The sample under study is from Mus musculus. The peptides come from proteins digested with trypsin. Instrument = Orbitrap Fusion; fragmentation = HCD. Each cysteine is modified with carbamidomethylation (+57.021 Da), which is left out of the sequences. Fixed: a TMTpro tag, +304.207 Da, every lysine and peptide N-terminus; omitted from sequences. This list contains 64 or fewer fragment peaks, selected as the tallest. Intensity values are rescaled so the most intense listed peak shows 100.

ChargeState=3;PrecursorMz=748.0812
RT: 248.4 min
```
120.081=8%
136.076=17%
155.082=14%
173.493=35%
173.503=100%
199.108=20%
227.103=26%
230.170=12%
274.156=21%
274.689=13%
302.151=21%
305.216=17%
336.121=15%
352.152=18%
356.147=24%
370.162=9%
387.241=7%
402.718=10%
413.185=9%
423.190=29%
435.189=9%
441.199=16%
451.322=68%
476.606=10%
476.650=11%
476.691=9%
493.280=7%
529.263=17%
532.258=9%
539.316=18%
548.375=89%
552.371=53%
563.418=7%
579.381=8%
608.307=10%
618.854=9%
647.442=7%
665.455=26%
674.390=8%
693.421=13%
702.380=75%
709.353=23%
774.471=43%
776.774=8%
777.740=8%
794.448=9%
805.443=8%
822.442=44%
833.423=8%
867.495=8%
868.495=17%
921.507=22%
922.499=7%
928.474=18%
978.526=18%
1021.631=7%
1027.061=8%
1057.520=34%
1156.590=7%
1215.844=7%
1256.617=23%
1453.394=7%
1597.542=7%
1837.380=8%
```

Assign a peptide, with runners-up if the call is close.
GMN(+0.98)TLVGYDLVPEPK - 0.99

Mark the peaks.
[(136.076, "imm. Y"), (274.689, "y2^2"), (305.216, "cleaved tag"), (336.121, "int GYD"), (435.189, "int VGYD"), (451.322, "y1"), (493.280, "b2"), (548.375, "y2"), (608.307, "b3"), (709.353, "b4"), (774.471, "y4"), (794.448, "a5"), (822.442, "b5"), (921.507, "b6"), (978.526, "b7"), (1256.617, "b9")]

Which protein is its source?
Cytochrome c oxidase subunit 5A, mitochondrial (Cox5a, P12787), residues 69 to 83.

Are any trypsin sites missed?
It has none.

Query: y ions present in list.
y1, y2 and y4.